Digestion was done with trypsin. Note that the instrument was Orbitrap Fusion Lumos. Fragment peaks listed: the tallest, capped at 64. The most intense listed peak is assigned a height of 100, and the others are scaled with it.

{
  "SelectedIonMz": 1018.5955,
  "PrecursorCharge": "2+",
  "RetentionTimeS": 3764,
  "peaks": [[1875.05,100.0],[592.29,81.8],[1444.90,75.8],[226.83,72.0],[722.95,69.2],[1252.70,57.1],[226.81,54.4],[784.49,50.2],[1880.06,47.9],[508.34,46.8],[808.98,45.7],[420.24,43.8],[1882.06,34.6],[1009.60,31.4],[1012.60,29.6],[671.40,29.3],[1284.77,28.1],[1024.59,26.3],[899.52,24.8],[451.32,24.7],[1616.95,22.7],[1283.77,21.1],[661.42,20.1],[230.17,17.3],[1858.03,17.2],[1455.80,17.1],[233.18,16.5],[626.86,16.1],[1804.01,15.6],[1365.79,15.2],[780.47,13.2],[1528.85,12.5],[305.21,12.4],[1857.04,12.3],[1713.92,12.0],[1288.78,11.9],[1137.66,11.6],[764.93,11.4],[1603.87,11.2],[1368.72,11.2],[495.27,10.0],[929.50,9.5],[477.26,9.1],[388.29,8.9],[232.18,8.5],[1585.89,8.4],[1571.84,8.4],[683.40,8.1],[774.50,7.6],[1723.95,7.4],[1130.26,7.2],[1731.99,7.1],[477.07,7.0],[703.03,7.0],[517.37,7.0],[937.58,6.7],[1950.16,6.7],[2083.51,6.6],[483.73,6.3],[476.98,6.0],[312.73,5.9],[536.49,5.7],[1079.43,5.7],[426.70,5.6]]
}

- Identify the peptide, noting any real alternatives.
  (tmtpro)-DGN(deam)K(tmtpro)LDLYGK(tmtpro)
Match confidence: confident, 99%

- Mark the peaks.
  592.29 b3
1444.90 y7
722.95 y7^2
1252.70 b6
784.49 y4
508.34 y2
808.98 y9^2
420.24 b1
1009.60 precursor-H2O^2
1012.60 y6
671.40 y3
1024.59 b4
899.52 y5
451.32 y1
1616.95 y9
661.42 int N(deam)K(tmtpro)L
626.86 b6^2
1365.79 b7
780.47 y8^2
1528.85 b8
305.21 intact tag
764.93 b8^2
477.26 b2
683.40 b7^2
774.50 int K(tmtpro)LDL

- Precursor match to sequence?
  m/z calculated: 1018.5958. Resulting error: -0.3 ppm.

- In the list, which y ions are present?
  y1, y2, y3, y4, y5, y6, y7, y8 and y9.

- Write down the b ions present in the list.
  b1, b2, b3, b4, b6, b7 and b8.

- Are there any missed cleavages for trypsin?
  Uncut after K4; total 1.